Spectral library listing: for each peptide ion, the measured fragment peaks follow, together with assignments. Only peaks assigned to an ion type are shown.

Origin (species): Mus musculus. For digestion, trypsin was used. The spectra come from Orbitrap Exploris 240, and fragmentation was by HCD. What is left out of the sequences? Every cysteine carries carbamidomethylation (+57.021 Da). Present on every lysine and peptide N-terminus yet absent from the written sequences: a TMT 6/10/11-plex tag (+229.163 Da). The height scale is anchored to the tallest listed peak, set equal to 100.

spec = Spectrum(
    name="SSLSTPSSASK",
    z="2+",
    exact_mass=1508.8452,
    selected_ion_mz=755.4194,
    msms={230.1664: (58, "cleaved tag"), 289.2020: (9, "a1"), 317.1971: (15, "b1"), 376.2349: (9, "a2"), 376.2698: (16, "y1"), 386.2180: (2, "b2-H2O"), 403.2267: (2, "y6^2+"), 404.2284: (30, "b2"), 430.1870: (2, "int(PSSAS)"), 463.3009: (20, "y2"), 489.3161: (20, "a3"), 499.3010: (4, "b3-H2O"), 517.3106: (26, "b3"), 534.3371: (12, "y3"), 576.3465: (7, "a4"), 586.3314: (7, "b4-H2O"), 603.3552: (2, "y4-H2O"), 604.3415: (48, "b4"), 621.3682: (16, "y4"), 677.3923: (22, "a5"), 687.3761: (16, "b5-H2O"), 705.3870: (38, "b5"), 708.3968: (11, "y5"), 746.4121: (18, "precursor-H2O^2+"), 787.4386: (6, "y6-H2O"), 805.4488: (100, "y6"), 861.4727: (3, "a7"), 888.4857: (4, "y7-H2O"), 889.4705: (5, "b7"), 906.4933: (16, "y7"), 948.5026: (4, "a8"), 958.4899: (4, "b8-H2O"), 975.5147: (3, "y8-H2O"), 976.4995: (9, "b8"), 993.5256: (31, "y8"), 1019.5442: (3, "a9"), 1029.5186: (2, "b9-H2O"), 1047.5402: (6, "b9"), 1106.6071: (5, "y9"), 1134.5631: (4, "b10"), 1193.6433: (8, "y10")}
)
Certainty: almost certain, 99%

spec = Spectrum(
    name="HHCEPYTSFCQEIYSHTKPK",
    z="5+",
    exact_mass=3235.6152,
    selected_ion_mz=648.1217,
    msms={110.0697: (95, "imm H"), 120.0790: (74, "imm F"), 133.0411: (65, "imm C(cam)"), 136.0737: (59, "imm Y"), 230.1663: (76, "cleaved tag"), 233.1249: (35, "int(PY-CO)"), 252.6437: (8, "b2^2+"), 258.1043: (8, "int(QE)"), 261.1192: (11, "int(PY)"), 289.0918: (16, "int(CQ)"), 298.0924: (7, "int(HC)"), 332.6574: (28, "b3^2+"), 339.2279: (8, "a1"), 344.1561: (9, "int(PYT-H2O)"), 362.1647: (8, "int(PYT)"), 367.2234: (57, "b1"), 376.2689: (40, "y1"), 397.1779: (39, "b4^2+"), 415.7887: (8, "y3^2+"), 418.1320: (14, "int(CQE)"), 445.7031: (35, "b5^2+"), 466.3141: (35, "y4^2+"), 473.3210: (100, "y2"), 476.2857: (14, "a2"), 504.2805: (61, "b2"), 525.8378: (11, "y5-H2O^2+"), 527.2343: (25, "b6^2+"), 534.8429: (39, "y5^2+"), 568.7535: (30, "b7-H2O^2+"), 569.3519: (7, "y6-H2O^2+"), 578.3569: (63, "y6^2+"), 612.2657: (35, "b8-H2O^2+"), 621.2716: (25, "b8^2+"), 659.8871: (71, "y7^2+"), 664.3099: (14, "b3"), 683.3903: (7, "int(SHTK)"), 685.7994: (18, "b9-H2O^2+"), 716.4296: (30, "y8^2+"), 716.9305: (30, "y8^2+ M+1"), 765.3550: (11, "a4"), 780.9478: (24, "y9^2+"), 793.3471: (66, "b4"), 830.5724: (11, "y3"), 836.4707: (14, "y10-NH3^2+"), 903.3668: (7, "b12^2+"), 924.9901: (9, "y11^2+"), 925.4921: (14, "y11^2+ M+1"), 931.6199: (18, "y4"), 1053.4630: (9, "b6"), 1318.7715: (8, "y7")}
)
Certainty: almost certain, 99%

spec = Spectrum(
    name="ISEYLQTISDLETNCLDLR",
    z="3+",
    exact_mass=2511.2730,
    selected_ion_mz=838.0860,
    msms={133.0408: (2, "imm C(cam)"), 136.0737: (17, "imm Y"), 158.0900: (3, "y1-NH3"), 175.1161: (15, "y1"), 187.1411: (9, "int(TI-CO)"), 197.1252: (1, "int(TI-H2O)"), 201.1201: (5, "int(IS)"), 203.0631: (2, "int(SD)"), 212.0995: (14, "int(QT-H2O)"), 215.1359: (4, "int(TI)"), 229.1144: (3, "int(DL)"), 230.1099: (3, "int(QT)"), 230.1662: (5, "cleaved tag"), 242.1457: (3, "int(LQ)"), 243.1301: (2, "int(LE)"), 270.1885: (1, "y2-H2O"), 271.1717: (2, "y2-NH3"), 275.0760: (3, "int(NC)"), 288.1983: (49, "y2"), 298.1349: (2, "int(ISD-H2O)"), 302.1662: (2, "int(TIS)"), 315.2541: (3, "a1"), 316.1448: (2, "int(ISD)"), 325.1818: (4, "int(LQT-H2O)"), 343.1922: (1, "int(LQT)"), 343.2484: (7, "b1"), 376.1222: (3, "int(TNC)"), 386.1966: (2, "y3-NH3"), 389.1425: (3, "int(CLD)"), 403.2232: (6, "y3"), 417.1918: (2, "int(TISD)"), 430.2792: (4, "b2"), 503.1848: (1, "int(NCLD)"), 516.3057: (2, "y4"), 531.3247: (5, "a3"), 541.3108: (2, "b3-H2O"), 559.3195: (48, "b3"), 659.3096: (1, "y5-NH3"), 676.3324: (6, "y5"), 694.3848: (15, "a4"), 704.3697: (2, "b4-H2O"), 722.3793: (100, "b4"), 773.3478: (2, "y6-NH3"), 790.3724: (9, "y6"), 807.4665: (8, "a5"), 817.4503: (2, "b5-H2O"), 835.4615: (59, "b5"), 891.4191: (21, "y7"), 935.5242: (3, "a6"), 963.5176: (26, "b6"), 1002.4510: (5, "y8-H2O"), 1020.4601: (19, "y8"), 1036.5714: (2, "a7"), 1046.5537: (21, "b7-H2O"), 1064.5637: (12, "b7"), 1133.5409: (14, "y9"), 1231.5507: (2, "y10-NH3"), 1248.5641: (8, "y10"), 1317.5936: (2, "y11-H2O"), 1318.5824: (4, "y11-NH3"), 1335.5973: (21, "y11"), 1379.7043: (3, "b10"), 1448.6814: (3, "y12"), 1549.7341: (1, "y13")}
)
Certainty: almost certain, 99%

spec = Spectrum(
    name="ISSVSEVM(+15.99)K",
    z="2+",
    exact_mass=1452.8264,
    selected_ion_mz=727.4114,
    msms={230.1664: (84, "cleaved tag"), 315.2538: (14, "a1"), 343.2487: (17, "b1"), 376.2697: (35, "y1"), 430.2806: (12, "b2"), 459.3057: (15, "y2-CH4SO"), 489.3153: (3, "a3"), 517.3095: (10, "b3"), 558.3713: (11, "y3-CH4SO"), 588.3821: (5, "a4"), 598.3665: (3, "b4-H2O"), 616.3790: (8, "b4"), 622.3687: (3, "y3"), 687.4148: (5, "y4-CH4SO"), 695.4100: (100, "precursor-CH4SO^2+"), 703.4075: (9, "b5"), 718.3966: (2, "precursor-H2O^2+"), 774.4455: (11, "y5-CH4SO"), 804.4557: (5, "a6"), 832.4468: (22, "b6"), 873.5049: (3, "y6-CH4SO"), 903.5195: (23, "a7"), 931.5148: (11, "b7"), 960.5405: (7, "y7-CH4SO"), 1014.5499: (3, "b8-CH4SO"), 1024.5399: (2, "y7"), 1047.5693: (21, "y8-CH4SO")}
)
Certainty: almost certain, 99%